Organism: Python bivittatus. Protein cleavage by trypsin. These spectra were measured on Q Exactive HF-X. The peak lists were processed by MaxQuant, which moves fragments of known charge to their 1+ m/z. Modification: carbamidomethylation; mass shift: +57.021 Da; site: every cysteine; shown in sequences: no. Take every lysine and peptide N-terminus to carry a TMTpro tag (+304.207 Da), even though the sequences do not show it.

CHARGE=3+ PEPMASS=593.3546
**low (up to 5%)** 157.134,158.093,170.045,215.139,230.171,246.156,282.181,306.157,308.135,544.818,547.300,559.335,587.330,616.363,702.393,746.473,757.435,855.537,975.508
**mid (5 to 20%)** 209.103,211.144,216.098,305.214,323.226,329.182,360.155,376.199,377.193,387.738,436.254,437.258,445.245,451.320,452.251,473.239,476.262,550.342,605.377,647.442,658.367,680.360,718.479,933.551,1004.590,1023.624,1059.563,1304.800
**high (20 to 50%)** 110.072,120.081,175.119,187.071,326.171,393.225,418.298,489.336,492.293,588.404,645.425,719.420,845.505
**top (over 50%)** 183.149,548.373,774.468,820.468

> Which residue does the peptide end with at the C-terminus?
R, that is, arginine.

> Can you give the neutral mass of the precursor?
M = (m/z − 1.00728) × 3 = 1777.042 Da.

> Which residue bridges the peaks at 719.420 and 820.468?
The residue matching the gap of 101.048 is threonine (T), residue mass 101.048.

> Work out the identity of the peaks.
120.081: imm(F); 158.093: y1-NH3; 175.119: y1; 187.071: internal GE; 215.139: internal LT; 216.098: internal TN; 246.156: y2; 305.214: cleaved tag; 329.182: internal LTN; 376.199: y3-NH3; 393.225: y3; 418.298: b1; 489.336: b2; 492.293: y4; 588.404: b3; 605.377: y5; 645.425: b4; 702.393: y6-NH3; 719.420: y6; 746.473: a5; 774.468: b5; 820.468: y7; 845.505: b6; 933.551: y8; 1004.590: y9

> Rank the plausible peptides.
LAVGEALTNLVFAR (prob. 99%)